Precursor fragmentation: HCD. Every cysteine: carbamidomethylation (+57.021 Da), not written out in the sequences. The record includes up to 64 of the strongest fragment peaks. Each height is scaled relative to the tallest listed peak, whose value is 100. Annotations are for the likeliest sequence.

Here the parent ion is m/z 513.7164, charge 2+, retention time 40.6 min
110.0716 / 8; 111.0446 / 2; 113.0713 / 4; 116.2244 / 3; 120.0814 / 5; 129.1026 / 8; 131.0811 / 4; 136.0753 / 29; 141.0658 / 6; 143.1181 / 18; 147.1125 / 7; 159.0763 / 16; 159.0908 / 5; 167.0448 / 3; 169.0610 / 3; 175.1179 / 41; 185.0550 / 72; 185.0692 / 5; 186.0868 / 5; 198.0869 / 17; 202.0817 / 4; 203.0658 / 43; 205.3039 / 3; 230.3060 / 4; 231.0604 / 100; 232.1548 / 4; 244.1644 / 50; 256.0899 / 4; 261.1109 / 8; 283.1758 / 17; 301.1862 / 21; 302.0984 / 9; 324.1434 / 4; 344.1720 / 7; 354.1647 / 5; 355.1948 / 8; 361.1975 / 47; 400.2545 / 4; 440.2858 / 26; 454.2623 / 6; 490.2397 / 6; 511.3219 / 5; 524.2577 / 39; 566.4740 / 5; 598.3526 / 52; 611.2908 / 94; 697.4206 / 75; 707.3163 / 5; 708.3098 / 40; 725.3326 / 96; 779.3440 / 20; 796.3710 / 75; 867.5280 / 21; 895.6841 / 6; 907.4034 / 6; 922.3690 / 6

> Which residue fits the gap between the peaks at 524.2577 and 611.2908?
Observed 87.0331, residue mass 87.0320, matched to serine (S).

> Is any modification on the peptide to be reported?
None.

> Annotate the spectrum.
175.1179 y1 +R | 361.1975 y2 +W | 524.2577 y3 +Y | 611.2908 y4 +S | 725.3326 y5 +N | 796.3710 y6 +A | 231.0604 b2 +DD | 302.0984 b3 +A | 344.1720 y2-NH3 | 707.3163 y5-H2O | 708.3098 y5-NH3 | 354.1647 y5-H2O++ | 779.3440 y6-NH3 | 203.0658 a2 | 186.0868 internal AN | 202.0817 internal NS | 136.0753 immonium Y | 159.0908 immonium W

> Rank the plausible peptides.
DDANSYWR
Assignment confidence: 99%

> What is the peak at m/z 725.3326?
m/z 725.3326 represents y5, namely the last 5 residues (NSYWR), charge 1+.

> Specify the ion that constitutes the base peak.
m/z 231.0604 is due to b2, that is, the first 2 residues (DD), charge 1+.

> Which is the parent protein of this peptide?
Stromal cell-derived factor 2-like protein 1 (SDF2L1, Q9HCN8), residues 76 to 83.